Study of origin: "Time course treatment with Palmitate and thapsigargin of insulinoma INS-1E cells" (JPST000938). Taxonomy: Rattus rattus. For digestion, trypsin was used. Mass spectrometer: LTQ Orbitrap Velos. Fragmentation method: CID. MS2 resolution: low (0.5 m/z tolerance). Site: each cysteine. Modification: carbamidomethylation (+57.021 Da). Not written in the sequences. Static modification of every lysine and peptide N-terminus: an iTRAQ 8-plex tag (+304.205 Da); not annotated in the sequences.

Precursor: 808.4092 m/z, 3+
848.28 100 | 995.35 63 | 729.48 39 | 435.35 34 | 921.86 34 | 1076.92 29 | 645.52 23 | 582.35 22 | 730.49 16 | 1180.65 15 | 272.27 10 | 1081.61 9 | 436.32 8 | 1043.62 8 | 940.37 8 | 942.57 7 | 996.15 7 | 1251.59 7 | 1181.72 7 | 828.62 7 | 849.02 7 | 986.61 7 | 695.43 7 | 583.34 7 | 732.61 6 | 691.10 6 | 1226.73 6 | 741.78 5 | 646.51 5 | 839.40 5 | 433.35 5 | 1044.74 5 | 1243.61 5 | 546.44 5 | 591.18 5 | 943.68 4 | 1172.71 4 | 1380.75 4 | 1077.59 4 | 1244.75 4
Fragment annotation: [(272.27, "y2 +PR"), (435.35, "y3 +Y"), (582.35, "y4 +F"), (729.48, "y5 +F"), (828.62, "y6 +V"), (942.57, "y7 +N"), (1043.62, "y8 +T"), (1172.71, "y9 +E"), (1243.61, "y10 +A"), (433.35, "b1 +Q"), (546.44, "b2 +L"), (645.52, "b3 +V"), (732.61, "b4 +S"), (1081.61, "b7 +SM(+15.99)D"), (1180.65, "b8 +V"), (1380.75, "b10 +AE"), (691.10, "b10^2+"), (848.28, "b13^2+ +TNV"), (921.86, "b14^2+ +F"), (995.35, "b15^2+ +F"), (1076.92, "b16^2+ +Y"), (1226.73, "y10-17"), (436.32, "y3 isotope"), (583.34, "y4 isotope"), (646.51, "b3 isotope"), (730.49, "y5 isotope"), (943.68, "y7 isotope"), (1044.74, "y8 isotope"), (1181.72, "b8 isotope"), (1244.75, "y10 isotope")]
Peptide candidates:
#1 QLVSSM(+15.99)DVAETNVFFYPR (prob. 99%)
Chemical formula: C102[13C]7H167N26[15N]O33S
Theoretical neutral mass: 2422.2146 Da
Explained intensity: 89%
Backbone bonds with an ion: 14 of 17
Protein match: SEC24 homolog C, COPII coat complex component (Sec24c, A0A0G2K626)
Neutral mass: 2422.206 Da
Residues the ladder does not order: S5-D7, P17-R18